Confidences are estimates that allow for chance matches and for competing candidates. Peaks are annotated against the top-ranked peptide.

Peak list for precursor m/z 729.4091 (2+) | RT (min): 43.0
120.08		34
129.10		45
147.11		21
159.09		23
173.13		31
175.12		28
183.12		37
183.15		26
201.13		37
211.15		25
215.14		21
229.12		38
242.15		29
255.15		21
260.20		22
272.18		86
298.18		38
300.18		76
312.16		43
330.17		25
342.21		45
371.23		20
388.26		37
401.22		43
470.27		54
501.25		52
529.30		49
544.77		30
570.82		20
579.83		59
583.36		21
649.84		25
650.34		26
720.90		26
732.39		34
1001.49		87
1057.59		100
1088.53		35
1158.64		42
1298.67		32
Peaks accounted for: y1 147.11; y9 1057.59; y9(2+) 529.30; y10 1158.64; y10(2+) 579.83; b2 300.18; b3 401.22; y1-18 129.10; y10-18(2+) 570.82; a2 272.18; prec-17(2+) 720.90; Imm-W 159.09
Best candidate: WLTPSGQWINKK, 90%
Modifications: none
Chemical formula: C69H104N18O17
Theoretical neutral mass: 1456.7827 Da
Precursor mass error: +14.4 ppm
Bonds covered: 3 of 11
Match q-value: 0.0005
Precursor neutral mass: 1456.804 Da
Residues the ladder does not order: W1-L2, P4-K11

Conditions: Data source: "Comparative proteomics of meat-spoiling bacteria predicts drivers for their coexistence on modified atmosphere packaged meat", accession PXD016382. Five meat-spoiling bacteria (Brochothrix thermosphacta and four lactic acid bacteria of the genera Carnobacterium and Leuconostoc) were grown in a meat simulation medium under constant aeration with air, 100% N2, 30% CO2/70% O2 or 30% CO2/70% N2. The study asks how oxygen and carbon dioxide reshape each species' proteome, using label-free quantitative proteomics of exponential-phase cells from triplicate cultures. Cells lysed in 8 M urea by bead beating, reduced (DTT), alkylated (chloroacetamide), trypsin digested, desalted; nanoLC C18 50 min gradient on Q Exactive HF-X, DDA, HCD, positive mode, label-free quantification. Experimental condition: material: bacterial cells; medium: meat simulation medium; time: exponential growth phase. The digestion used trypsin. Instrument = Q Exactive HF-X; fragmentation = HCD.